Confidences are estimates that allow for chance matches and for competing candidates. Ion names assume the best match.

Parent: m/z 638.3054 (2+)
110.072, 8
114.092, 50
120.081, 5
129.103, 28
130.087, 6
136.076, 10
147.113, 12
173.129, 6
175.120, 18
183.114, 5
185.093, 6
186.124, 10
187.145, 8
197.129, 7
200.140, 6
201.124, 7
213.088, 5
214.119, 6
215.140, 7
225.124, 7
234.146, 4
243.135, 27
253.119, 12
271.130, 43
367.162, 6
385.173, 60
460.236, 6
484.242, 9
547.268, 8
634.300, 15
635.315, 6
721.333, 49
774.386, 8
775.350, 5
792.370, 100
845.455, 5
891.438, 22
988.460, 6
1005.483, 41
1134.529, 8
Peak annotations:
175.120: y1 +R
460.236: y4 +GPM
547.268: y5 +S
634.300: y6 +S
721.333: y7 +S
792.370: y8 +A
891.438: y9 +V
1005.483: y10 +N
1134.529: y11 +E
271.130: b2 +[+42.0106]-VE
385.173: b3 +N
484.242: b4 +V
775.350: y8-NH3
988.460: y10-NH3
253.119: b2-H2O
367.162: b3-H2O
114.092: a1
243.135: a2
186.124: int NV-CO
214.119: int NV
Peptide call: [+42.0106]-VENVASSSGPMR
Assignment confidence: 0.70
Lower-ranked matches: anything else 0.30
Neutral mass: 1274.596 Da

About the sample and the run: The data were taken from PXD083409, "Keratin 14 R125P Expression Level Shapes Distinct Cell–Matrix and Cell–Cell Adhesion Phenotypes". The sample comes from Homo sapiens. The study asks how the expression level of the dominant keratin 14 R125P mutation, which causes epidermolysis bullosa simplex, reshapes the adhesome and matrisome. Integrin adhesion complexes were isolated from isogenic human keratinocyte lines expressing defined ratios of wild-type and mutant K14 and quantified by label-free spectral-count proteomics. Sample details: material: integrin adhesion complexes from keratinocytes; time: 72 h culture; extract: DTBP-crosslinked integrin adhesion complex isolation, in-gel trypsin digestion. The enzyme used for digestion was trypsin. Mass spectrometer used: Q Exactive HF.